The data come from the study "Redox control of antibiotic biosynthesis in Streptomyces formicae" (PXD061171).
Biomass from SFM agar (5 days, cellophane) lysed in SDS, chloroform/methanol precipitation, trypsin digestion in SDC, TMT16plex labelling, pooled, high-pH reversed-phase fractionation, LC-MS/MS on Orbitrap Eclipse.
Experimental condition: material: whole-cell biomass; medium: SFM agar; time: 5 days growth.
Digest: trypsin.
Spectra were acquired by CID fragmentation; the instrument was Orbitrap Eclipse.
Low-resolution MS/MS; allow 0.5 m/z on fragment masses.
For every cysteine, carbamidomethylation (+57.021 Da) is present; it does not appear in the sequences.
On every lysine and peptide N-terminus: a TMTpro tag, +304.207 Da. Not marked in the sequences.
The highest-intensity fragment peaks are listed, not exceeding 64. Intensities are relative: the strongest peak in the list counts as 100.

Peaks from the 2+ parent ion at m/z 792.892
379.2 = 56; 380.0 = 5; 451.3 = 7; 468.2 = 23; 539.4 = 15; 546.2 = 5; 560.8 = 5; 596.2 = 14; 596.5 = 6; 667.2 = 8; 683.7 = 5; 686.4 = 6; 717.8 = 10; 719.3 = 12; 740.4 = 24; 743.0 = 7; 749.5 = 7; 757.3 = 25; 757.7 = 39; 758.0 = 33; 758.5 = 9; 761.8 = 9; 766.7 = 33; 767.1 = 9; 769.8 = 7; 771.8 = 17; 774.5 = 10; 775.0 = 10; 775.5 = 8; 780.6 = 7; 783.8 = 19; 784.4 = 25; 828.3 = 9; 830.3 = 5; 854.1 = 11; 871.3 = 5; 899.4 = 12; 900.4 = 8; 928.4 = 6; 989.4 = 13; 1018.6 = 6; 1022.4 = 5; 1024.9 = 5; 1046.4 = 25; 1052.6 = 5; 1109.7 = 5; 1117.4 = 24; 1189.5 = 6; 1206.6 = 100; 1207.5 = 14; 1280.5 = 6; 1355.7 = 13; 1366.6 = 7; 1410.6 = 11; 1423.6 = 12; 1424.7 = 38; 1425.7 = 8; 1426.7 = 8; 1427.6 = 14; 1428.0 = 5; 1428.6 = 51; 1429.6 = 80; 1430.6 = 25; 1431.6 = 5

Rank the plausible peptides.
YAFAGNYDGFR - almost certain, 99%

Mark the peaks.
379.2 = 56 y(3); 380.0 = 5 y(3) iso1; 451.3 = 7 ?; 468.2 = 23 b(1); 539.4 = 15 b(2); 546.2 = 5 ?; 560.8 = 5 ?; 596.2 = 14 ?; 596.5 = 6 ?; 667.2 = 8 ?; 683.7 = 5 ?; 686.4 = 6 b(3); 717.8 = 10 ?; 719.3 = 12 ?; 740.4 = 24 ?; 743.0 = 7 ?; 749.5 = 7 ?; 757.3 = 25 ?; 757.7 = 39 b(4); 758.0 = 33 ?; 758.5 = 9 ?; 761.8 = 9 ?; 766.7 = 33 ?; 767.1 = 9 ?; 769.8 = 7 ?; 771.8 = 17 ?; 774.5 = 10 ?; 775.0 = 10 ?; 775.5 = 8 ?; 780.6 = 7 ?; 783.8 = 19 precursor-H2O 2+; 784.4 = 25 ?; 828.3 = 9 y(7); 830.3 = 5 ?; 854.1 = 11 ?; 871.3 = 5 ?; 899.4 = 12 y(8); 900.4 = 8 y(8) iso1; 928.4 = 6 b(6); 989.4 = 13 ?; 1018.6 = 6 ?; 1022.4 = 5 ?; 1024.9 = 5 ?; 1046.4 = 25 y(9); 1052.6 = 5 ?; 1109.7 = 5 ?; 1117.4 = 24 y(10); 1189.5 = 6 b(8)-NH3; 1206.6 = 100 b(8); 1207.5 = 14 b(8) iso1; 1280.5 = 6 ?; 1355.7 = 13 ?; 1366.6 = 7 ?; 1410.6 = 11 b(10); 1423.6 = 12 ?; 1424.7 = 38 ?; 1425.7 = 8 ?; 1426.7 = 8 ?; 1427.6 = 14 ?; 1428.0 = 5 ?; 1428.6 = 51 ?; 1429.6 = 80 ?; 1430.6 = 25 ?; 1431.6 = 5 ?

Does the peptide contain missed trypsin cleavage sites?
None present.

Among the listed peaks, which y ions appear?
y3, y7, y8, y9 and y10.

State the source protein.
Secreted protein (J4032_20840, A0ABY3WPR8), residues 101 to 111; number of other genes with the same peptide: 1.